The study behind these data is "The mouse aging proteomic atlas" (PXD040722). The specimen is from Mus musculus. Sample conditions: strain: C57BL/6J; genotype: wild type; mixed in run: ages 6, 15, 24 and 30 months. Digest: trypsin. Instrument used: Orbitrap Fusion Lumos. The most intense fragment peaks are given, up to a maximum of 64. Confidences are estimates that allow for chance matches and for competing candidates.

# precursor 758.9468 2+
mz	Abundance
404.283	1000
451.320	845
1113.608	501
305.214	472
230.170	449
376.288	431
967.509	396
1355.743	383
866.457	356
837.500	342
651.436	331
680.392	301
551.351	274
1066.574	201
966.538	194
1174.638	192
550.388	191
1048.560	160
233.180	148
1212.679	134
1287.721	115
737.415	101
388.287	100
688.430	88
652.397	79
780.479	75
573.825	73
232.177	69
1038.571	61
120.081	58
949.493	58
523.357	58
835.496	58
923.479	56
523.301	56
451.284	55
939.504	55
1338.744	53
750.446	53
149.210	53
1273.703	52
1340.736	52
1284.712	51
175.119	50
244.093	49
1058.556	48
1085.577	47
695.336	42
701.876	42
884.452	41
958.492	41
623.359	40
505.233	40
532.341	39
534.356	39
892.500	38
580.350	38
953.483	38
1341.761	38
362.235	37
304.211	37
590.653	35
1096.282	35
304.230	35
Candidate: [+304.2071]-VFEGETVK[+304.2071]
Posterior probability: 0.99
Other candidates: none
Modifications: a TMTpro tag on the N-terminus and a TMTpro tag on K8; Chemical formula: C57[13C]14H115N11[15N]4O20; Theoretical neutral mass: 1515.8794 Da; Mass error: -0.2 ppm; Explained intensity: 68%; Backbone bonds with an ion: 7 of 7; Residues the ladder does not order: none
Fragment annotation: 404.283 (b1), 451.320 (y1), 1113.608 (y7), 305.214 (whole tag), 376.288 (a1), 967.509 (b6), 866.457 (b5), 837.500 (y5), 651.436 (y3), 680.392 (b3), 551.351 (b2), 1066.574 (b7), 966.538 (y6), 550.388 (y2), 1048.560 (b7-H2O), 737.415 (b4), 652.397 (a3), 780.479 (y4), 1038.571 (a7), 120.081 (imm(F)), 949.493 (b6-H2O), 523.357 (a2), 939.504 (a6)